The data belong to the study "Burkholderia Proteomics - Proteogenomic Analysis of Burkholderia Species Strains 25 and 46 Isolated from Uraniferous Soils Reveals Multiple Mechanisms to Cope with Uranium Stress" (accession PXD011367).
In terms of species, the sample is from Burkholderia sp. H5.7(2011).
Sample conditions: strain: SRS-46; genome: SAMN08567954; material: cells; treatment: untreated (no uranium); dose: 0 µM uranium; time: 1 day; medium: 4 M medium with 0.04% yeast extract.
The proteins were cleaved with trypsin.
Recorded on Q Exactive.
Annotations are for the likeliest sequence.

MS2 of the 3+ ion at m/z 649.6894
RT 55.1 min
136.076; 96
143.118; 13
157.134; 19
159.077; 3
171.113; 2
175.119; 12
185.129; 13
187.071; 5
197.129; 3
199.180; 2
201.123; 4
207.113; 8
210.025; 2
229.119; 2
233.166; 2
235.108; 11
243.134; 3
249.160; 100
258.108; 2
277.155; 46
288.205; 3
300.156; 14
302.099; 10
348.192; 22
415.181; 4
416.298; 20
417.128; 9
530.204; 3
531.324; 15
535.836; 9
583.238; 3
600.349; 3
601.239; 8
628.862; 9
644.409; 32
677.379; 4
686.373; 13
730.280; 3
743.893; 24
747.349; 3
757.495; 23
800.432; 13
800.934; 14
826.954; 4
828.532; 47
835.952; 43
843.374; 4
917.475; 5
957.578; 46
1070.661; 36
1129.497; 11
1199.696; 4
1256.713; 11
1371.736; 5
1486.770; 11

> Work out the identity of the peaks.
{"a2": 249.160, "imm. Y": 136.076, "y7": 828.532, "y8": 957.578, "b2": 277.155, "y15++": 835.952, "y9": 1070.661, "y5": 644.409, "y13++": 743.893, "y6": 757.495, "b3": 348.192, "y3": 416.298, "AL-CO internal": 157.134, "y4": 531.324, "y14++ isotope": 800.934, "ALD internal": 300.156, "y12++": 686.373, "AL internal": 185.129, "y14++": 800.432, "y1": 175.119, "y13": 1486.770, "y11": 1256.713, "YA internal": 235.108, "DGE internal": 302.099, "DDGE internal": 417.128, "y9++": 535.836, "y11++": 628.862, "YA-CO internal": 207.113, "GE internal": 187.071, "y12": 1371.736, "y16++": 917.475, "y10": 1199.696, "ALDD internal": 415.181, "LD-CO internal": 201.123, "y15-H2O++": 826.954, "y12-H2O++": 677.379, "y2": 288.205, "y10++": 600.349, "EL internal": 243.134, "GE-CO internal": 159.077, "LD internal": 229.119}

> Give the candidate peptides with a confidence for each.
LYALDDGELEAILDKLR
Certainty: firm

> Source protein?
DNA topoisomerase 4 subunit B (parE, A0A0J5WKH2, Burkholderia cepacia), residues 563 to 579.

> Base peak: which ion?
The peak at m/z 249.160 is assigned to a2, which represents the first 2 residues (LY), charge 1+, minus CO.

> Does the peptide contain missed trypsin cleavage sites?
missed=1; after K15.